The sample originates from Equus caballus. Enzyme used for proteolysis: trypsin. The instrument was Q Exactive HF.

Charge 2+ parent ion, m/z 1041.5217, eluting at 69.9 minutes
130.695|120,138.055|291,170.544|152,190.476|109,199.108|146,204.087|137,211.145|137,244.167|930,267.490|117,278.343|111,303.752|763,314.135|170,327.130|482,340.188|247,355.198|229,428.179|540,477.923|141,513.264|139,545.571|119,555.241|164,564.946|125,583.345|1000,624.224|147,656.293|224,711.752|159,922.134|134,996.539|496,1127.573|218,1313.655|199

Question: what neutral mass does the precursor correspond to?
2081.029 Da, where the mass equals 2 times (m/z − 1.00728).

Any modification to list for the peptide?
No.

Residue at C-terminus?
K = lysine.

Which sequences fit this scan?
#1 TPDNIDIWMGGVAEPLEPK [0.99]

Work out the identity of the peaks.
- 244.167: y2
- 583.345: y5
- 996.539: y10
- 1127.573: y11
- 1313.655: y12
- 199.108: b2
- 314.135: b3
- 428.179: b4
- 656.293: b6
- 355.198: y3-H2O
- 211.145: internal PL
- 327.130: internal PDN
- 340.188: internal EPL
- 555.241: internal PDNID

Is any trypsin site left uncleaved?
None.

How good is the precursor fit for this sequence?
m/z calculated: 1041.5142. Resulting error: +7.2 ppm.